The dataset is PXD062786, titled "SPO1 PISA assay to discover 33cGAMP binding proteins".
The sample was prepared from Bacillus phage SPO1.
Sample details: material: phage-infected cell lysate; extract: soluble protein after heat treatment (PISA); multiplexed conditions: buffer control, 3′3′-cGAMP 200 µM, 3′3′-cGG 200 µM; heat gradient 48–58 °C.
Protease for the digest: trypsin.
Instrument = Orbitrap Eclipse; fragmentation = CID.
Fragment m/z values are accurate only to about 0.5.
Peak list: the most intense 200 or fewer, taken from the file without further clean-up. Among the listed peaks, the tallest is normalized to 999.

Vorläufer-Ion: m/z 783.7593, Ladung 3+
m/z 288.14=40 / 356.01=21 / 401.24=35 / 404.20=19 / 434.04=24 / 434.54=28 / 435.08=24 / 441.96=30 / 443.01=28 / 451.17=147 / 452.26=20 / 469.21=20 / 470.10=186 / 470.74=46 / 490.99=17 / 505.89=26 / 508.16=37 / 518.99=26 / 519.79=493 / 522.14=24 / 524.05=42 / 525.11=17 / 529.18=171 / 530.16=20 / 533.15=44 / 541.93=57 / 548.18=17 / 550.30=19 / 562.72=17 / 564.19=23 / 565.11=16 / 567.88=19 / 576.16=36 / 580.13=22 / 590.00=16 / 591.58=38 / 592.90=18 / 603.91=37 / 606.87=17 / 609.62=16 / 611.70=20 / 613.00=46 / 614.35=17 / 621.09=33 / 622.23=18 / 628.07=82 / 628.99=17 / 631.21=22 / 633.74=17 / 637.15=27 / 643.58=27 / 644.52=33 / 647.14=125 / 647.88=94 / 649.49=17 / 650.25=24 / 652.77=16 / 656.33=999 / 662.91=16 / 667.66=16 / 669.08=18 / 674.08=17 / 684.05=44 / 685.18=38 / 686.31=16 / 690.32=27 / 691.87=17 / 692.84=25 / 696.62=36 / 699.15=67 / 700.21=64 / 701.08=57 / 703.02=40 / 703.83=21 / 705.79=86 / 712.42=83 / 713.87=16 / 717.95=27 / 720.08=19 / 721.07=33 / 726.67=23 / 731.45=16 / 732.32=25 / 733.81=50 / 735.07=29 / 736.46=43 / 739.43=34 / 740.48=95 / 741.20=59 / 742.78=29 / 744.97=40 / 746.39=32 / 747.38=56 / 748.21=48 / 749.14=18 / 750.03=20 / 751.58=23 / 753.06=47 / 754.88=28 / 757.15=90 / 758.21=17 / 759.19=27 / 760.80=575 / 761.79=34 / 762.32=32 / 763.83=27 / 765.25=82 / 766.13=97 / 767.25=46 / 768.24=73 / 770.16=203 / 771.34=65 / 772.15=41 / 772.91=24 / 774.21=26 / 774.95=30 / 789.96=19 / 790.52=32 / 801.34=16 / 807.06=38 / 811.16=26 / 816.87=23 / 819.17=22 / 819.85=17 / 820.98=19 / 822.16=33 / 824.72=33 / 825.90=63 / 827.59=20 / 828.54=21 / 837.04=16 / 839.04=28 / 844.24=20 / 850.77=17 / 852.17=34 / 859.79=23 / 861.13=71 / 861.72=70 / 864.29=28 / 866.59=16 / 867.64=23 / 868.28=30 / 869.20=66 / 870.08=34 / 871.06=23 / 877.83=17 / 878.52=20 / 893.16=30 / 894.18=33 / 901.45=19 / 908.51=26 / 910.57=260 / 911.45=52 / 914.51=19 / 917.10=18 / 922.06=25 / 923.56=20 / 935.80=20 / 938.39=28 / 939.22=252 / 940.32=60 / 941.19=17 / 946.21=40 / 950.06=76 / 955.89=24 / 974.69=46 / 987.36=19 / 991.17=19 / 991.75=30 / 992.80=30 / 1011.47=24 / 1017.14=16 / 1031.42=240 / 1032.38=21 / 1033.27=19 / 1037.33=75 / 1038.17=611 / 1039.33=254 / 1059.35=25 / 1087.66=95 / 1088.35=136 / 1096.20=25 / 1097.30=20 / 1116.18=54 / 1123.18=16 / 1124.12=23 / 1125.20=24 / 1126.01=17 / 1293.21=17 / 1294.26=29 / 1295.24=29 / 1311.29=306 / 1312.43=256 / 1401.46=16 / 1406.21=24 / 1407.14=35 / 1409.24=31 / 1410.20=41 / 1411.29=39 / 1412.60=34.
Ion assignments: 529.18 (y4+) | 628.07 (y5+ +V) | 699.15 (y6+ +A) | 770.16 (y7+ +A) | 869.20 (y8+ +V) | 1311.29 (y13+) | 656.33 (y13++) | 705.79 (y14++ +V) | 434.04 (b1+ +[TMTpro]-E) | 533.15 (b2+ +V) | 811.16 (b4+ +YD) | 868.28 (b5+ +G) | 939.22 (b6+ +A) | 470.10 (b6++) | 1038.17 (b7+ +V) | 519.79 (b7++) | 740.48 (b12++) | 910.57 (b16++) | 1031.42 (b18++ +QL) | 1088.35 (b19++ +L) | 647.14 (y13-H2O++) | 760.80 (y16-H2O++) | 530.16 (y4+ iso1) | 628.99 (y5+ iso1) | 771.34 (y7+ iso1) | 870.08 (y8+ iso1) | 940.32 (b6+ iso1) | 1039.33 (b7+ iso1) | 1312.43 (y13+ iso1)
First choice: [TMTpro]-EVYDGAVPSGNSVAAVQLLR (99%)
Modified residues: a TMTpro tag on the N-terminus; Monoisotopic mass: 2348.2661 Da; Error: -4.3 ppm; Matched intensity: 52%; Neutral mass: 2348.256 Da; Residues whose order the peaks leave open: Y3-D4, P8-S12, Q17-L18